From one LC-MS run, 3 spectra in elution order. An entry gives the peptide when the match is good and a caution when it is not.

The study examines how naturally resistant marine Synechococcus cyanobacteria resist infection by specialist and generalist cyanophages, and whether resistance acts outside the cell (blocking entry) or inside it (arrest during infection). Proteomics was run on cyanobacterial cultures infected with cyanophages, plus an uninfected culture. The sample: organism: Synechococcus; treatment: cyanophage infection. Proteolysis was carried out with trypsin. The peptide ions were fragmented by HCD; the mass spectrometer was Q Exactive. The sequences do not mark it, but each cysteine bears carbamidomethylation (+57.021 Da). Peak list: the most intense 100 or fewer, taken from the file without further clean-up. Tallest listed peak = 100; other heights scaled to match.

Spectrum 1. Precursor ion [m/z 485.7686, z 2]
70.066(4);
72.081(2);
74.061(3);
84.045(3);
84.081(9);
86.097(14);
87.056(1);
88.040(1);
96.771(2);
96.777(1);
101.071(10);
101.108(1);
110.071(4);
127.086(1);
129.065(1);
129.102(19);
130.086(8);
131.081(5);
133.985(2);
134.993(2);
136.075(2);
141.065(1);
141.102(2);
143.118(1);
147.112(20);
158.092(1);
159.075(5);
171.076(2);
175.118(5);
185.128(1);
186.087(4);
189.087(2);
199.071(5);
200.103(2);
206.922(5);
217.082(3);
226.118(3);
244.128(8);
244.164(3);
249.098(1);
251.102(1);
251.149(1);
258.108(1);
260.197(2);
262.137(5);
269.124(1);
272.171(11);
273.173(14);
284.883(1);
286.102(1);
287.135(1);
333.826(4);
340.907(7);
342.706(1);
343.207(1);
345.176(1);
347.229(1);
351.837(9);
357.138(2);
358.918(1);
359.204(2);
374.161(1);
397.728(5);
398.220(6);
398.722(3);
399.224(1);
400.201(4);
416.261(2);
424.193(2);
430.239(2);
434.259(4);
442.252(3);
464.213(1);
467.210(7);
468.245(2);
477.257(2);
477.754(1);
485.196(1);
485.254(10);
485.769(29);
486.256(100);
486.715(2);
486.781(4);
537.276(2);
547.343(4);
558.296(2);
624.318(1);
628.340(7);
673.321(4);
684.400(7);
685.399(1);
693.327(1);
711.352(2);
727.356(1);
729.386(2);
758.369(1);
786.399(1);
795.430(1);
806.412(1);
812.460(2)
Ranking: no confident match
Precursor neutral mass: 969.523 Da

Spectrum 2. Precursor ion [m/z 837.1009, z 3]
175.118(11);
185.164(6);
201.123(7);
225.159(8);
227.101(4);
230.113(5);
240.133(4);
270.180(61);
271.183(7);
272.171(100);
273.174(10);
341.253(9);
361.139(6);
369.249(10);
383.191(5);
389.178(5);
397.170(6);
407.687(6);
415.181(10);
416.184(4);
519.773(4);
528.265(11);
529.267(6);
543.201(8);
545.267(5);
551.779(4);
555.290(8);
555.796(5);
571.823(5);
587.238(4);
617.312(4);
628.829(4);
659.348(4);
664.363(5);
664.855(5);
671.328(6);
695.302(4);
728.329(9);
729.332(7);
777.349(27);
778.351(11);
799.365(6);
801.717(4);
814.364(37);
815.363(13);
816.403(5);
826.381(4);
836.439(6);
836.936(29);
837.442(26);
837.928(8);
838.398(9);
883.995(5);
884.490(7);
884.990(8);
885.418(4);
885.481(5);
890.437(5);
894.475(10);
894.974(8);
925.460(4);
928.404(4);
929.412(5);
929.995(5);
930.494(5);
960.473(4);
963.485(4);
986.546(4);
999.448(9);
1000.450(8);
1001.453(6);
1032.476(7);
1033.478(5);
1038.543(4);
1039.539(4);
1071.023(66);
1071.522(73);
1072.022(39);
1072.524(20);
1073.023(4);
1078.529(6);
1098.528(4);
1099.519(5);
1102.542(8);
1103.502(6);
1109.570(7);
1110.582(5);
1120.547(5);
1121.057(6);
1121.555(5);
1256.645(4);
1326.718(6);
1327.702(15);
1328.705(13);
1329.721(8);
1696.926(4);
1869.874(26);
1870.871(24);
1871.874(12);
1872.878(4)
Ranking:
  GVLVPCLSRPDVIAFAPGDSADPR, 90%
Formula: C110H177N31O34S
Error: +0.5 ppm
Backbone bonds with an ion: 8 of 23
Precursor neutral mass: 2508.281 Da
Annotated peaks:
* 175.118 = y1
* 201.123 = int LS
* 270.180 = b3
* 271.183 = b3 isotope
* 272.171 = y2
* 273.174 = y2 isotope
* 341.253 = a4
* 369.249 = b4
* 407.687 = y8++
* 543.201 = int PGDSAD
* 545.267 = y5
* 814.364 = y8
* 815.363 = y8 isotope
* 1032.476 = y10
* 1033.478 = y10 isotope
* 1071.023 = y20++
* 1071.522 = y20++ isotope
* 1072.022 = y20++ 2nd isotope
* 1072.524 = y20++ 3rd isotope
* 1103.502 = y11
* 1120.547 = y21++
* 1121.057 = y21++ isotope
* 1121.555 = y21++ 2nd isotope

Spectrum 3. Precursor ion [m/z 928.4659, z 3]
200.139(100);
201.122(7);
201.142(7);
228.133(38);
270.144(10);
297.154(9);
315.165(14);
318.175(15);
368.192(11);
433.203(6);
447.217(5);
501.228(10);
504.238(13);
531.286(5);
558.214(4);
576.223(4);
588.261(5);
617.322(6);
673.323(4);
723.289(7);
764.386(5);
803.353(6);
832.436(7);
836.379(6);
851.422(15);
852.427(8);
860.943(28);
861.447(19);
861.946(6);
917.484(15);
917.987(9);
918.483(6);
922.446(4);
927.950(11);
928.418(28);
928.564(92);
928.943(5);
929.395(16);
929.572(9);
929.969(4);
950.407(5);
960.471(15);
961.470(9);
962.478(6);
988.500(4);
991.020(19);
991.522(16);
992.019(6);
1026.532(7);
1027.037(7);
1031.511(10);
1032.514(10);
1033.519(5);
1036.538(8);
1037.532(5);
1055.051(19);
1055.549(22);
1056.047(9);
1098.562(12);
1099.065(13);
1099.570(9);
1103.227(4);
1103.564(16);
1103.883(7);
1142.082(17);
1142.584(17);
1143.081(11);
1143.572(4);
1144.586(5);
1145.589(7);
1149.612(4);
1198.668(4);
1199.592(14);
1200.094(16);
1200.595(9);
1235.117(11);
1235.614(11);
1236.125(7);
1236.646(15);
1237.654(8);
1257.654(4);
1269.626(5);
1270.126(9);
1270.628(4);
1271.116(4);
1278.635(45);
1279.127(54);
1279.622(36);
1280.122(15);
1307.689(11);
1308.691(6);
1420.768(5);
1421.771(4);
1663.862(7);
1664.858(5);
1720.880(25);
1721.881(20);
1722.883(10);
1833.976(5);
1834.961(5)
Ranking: unassigned
Precursor neutral mass: 2782.376 Da